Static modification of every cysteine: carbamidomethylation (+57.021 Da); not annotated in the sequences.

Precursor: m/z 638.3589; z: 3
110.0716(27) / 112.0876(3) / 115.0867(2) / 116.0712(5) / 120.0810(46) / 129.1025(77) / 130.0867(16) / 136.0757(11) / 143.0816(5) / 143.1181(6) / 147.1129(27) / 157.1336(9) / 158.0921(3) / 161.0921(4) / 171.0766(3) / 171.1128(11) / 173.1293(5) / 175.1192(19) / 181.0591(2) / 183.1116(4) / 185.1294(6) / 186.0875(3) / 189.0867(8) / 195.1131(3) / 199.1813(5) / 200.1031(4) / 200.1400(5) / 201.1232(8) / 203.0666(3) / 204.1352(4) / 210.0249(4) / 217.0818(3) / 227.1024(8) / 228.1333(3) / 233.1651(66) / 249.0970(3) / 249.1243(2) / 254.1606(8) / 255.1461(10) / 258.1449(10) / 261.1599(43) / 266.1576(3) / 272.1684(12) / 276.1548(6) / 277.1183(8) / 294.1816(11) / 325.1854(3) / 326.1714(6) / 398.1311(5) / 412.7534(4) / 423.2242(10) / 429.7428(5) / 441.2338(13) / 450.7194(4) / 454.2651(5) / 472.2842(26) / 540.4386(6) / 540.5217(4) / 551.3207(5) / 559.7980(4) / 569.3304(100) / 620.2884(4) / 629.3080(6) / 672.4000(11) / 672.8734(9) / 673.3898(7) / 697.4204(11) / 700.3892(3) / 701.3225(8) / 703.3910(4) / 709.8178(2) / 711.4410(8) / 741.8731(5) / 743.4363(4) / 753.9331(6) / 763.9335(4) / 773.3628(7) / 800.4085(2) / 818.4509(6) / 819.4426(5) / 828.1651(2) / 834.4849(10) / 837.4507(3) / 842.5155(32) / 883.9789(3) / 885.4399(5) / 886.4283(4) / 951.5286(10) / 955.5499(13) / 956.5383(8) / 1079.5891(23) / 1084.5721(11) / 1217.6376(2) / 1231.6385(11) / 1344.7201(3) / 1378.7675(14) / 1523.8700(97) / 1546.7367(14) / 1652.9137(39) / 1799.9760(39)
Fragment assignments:
* 110.0716 = immonium H
* 112.0876 = immonium R-NH3
* 120.0810 = immonium F
* 129.1025 = y1-H2O
* 130.0867 = y1-NH3
* 147.1129 = y1
* 195.1131 = internal PP
* 227.1024 = internal EP
* 233.1651 = a2
* 249.1243 = internal FE-CO
* 254.1606 = internal PR
* 258.1449 = y2-H2O
* 261.1599 = b2
* 276.1548 = y2
* 277.1183 = internal FE
* 294.1816 = internal PPV
* 326.1714 = internal PVE
* 423.2242 = internal PPVE
* 454.2651 = y4-H2O
* 472.2842 = y4
* 551.3207 = y5-H2O
* 569.3304 = y5
* 672.8734 = b11 2+
* 697.4204 = y6
* 753.9331 = y13-NH3 2+
* 818.4509 = y14-NH3 2+
* 819.4426 = b7-H2O
* 834.4849 = y7
* 837.4507 = b7
* 883.9789 = b15 2+
* 1079.5891 = b9
* 1523.8700 = y13
* 1652.9137 = y14
* 1799.9760 = y15
Best hit: LFEPRPPLEHKPPVEK
P(correct): 0.99
Mods: none
Calculated monoisotopic mass: 1912.0571 Da
Error: -1.1 ppm
Bond coverage: 10 of 15
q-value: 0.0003
From protein: RRM domain-containing protein (LOC100822879, I1I596)
Species: Brachypodium distachyon

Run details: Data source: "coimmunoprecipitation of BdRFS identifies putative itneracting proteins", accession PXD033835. The biological source of the sample is Brachypodium distachyon. Sample details: material: leaf; health: healthy; extract: co-immunoprecipitation eluate, in-gel trypsin digest. Proteolytic enzyme: trypsin. What were the spectra measured on? Q Exactive HF. These are deconvoluted peaks, so an ion of higher charge, the precursor included, can appear at its 1+ m/z.